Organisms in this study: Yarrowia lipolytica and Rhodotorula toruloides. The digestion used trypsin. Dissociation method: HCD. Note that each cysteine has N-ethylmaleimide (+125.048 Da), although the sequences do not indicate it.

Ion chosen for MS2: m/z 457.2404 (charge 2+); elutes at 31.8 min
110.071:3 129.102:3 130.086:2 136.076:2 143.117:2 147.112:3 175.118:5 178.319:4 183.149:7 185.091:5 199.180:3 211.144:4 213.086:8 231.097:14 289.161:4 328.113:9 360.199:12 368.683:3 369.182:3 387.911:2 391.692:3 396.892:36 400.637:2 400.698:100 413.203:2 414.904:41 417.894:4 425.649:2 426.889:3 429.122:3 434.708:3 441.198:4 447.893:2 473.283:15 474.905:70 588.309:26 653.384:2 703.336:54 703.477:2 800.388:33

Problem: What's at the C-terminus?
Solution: Arginine, i.e. R.

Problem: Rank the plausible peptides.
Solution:
1) LPDDIANR (prob. 0.99)

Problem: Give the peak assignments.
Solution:
175.118: y1
289.161: y2
360.199: y3
473.283: y4
588.309: y5
703.336: y6
800.388: y7
400.698: y7^2
211.144: b2
441.198: b4
391.692: y7-H2O^2
183.149: a2
413.203: a4
185.091: int(PD-CO)
213.086: int(PD)
328.113: int(PDD)

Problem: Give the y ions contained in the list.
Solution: y1, y2, y3, y4, y5, y6 and y7.